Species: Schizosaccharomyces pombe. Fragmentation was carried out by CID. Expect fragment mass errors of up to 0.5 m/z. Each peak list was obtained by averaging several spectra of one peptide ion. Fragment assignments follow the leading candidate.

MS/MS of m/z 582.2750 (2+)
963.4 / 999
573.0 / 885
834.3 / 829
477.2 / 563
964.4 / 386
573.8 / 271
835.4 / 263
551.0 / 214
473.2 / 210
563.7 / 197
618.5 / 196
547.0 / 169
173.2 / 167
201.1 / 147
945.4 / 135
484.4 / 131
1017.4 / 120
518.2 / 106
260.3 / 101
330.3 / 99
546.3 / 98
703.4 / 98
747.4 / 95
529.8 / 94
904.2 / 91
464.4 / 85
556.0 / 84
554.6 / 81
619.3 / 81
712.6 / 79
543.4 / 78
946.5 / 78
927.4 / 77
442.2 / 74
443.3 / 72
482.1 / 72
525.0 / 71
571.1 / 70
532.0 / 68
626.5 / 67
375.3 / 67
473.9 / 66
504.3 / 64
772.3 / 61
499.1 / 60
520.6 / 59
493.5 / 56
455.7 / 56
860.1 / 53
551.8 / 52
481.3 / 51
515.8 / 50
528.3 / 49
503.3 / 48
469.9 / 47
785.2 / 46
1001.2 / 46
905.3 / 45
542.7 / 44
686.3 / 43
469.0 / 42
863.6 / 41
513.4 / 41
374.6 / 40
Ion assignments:
* 260.3 = y2 +LK
* 375.3 = y3 +D
* 504.3 = y4 +E
* 618.5 = y5 +N
* 747.4 = y6 +E
* 834.3 = y7 +S
* 963.4 = y8 +E
* 201.1 = b2 +SL
* 330.3 = b3 +E
* 546.3 = b5 +SE
* 904.2 = b8 +NED
* 1017.4 = b9 +L
* 945.4 = y8-H2O
* 529.8 = y9-H2O²⁺
* 528.3 = b5-H2O
* 772.3 = b7-NH3
* 173.2 = a2
* 573.0 = p-H2O²⁺
* 835.4 = y7 isotope
* 905.3 = b8 isotope
* 964.4 = y8 isotope
Proposed peptide: SLESENEDLK
Assignment confidence: 0.99
Theoretical neutral mass: 1162.5354 Da
Matched intensity: 55%
Backbone bonds with an ion: 8 of 9
Taxon: Schizosaccharomyces pombe
Order not shown by the fragments: S1-L2